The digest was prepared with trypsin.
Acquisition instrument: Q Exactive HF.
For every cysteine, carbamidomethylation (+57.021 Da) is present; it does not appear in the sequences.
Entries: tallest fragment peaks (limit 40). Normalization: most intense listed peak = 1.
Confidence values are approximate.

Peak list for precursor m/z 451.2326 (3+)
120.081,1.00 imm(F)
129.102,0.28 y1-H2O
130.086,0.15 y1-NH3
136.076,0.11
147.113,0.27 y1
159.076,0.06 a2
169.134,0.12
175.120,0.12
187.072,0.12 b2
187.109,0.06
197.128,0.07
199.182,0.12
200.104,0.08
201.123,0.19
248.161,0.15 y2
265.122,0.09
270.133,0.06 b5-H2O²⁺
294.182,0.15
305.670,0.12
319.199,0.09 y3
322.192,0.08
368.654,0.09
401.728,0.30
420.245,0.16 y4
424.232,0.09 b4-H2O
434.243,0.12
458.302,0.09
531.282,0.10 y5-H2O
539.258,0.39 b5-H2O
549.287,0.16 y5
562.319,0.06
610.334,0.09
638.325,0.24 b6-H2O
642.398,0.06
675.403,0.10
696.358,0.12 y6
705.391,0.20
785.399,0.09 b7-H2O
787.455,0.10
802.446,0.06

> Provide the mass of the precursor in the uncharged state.
Neutral mass: 1350.676 Da; formula: (m/z − 1.00728) × 3.

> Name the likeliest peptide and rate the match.
EGVRDVFETATK, probability 99%

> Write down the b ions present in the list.
b2.